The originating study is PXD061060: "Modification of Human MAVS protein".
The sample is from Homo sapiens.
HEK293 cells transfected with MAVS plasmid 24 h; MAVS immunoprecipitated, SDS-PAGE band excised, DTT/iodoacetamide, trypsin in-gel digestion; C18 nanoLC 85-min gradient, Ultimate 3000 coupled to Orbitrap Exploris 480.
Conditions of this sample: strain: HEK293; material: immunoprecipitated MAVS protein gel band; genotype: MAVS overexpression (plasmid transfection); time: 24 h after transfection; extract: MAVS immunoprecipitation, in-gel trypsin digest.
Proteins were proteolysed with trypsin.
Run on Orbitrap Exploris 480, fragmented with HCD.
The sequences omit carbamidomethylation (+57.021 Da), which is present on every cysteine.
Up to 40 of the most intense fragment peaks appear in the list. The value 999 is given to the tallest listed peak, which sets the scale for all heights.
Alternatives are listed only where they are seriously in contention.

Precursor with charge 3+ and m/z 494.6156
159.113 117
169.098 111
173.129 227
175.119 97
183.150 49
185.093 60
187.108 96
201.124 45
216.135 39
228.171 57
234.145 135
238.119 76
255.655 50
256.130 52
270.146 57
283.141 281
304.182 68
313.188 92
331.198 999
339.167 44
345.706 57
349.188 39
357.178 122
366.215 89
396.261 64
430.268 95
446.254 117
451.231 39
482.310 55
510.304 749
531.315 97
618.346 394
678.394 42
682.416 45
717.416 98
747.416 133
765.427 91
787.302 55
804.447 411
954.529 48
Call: KVPANPASVSTVPSK
Conf.: 99%
PTMs: none
Molecular formula: C65H112N18O21
Error: +0.0 ppm
Share of listed intensity explained: 86%
Backbone bonds with an ion: 11 of 14
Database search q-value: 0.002
Species: Homo sapiens
Specificity: one end was not made by the enzyme
Order not fixed by the main ion series: K1-V2, P3-A4, S14-K15
Identified fragments: y3 331.20, b5 510.30, y8 804.45, y6 618.35, int(PAN) 283.14, int(TV-CO) 173.13, y2 234.15, b8-H2O 747.42, int(SV-CO) 159.11, int(PA) 169.10, y7 717.42, y5 531.32, int(SV) 187.11, y4 430.27, y3-H2O 313.19, b8 765.43, int(PAS-H2O) 238.12, b6++ 304.18, b4 396.26, int(PS) 185.09, b2 228.17, a5 482.31, int(PAS) 256.13, b5++ 255.66, y10-H2O 954.53, int(TV) 201.12, b7 678.39, y2-H2O 216.14, int(PANPA) 451.23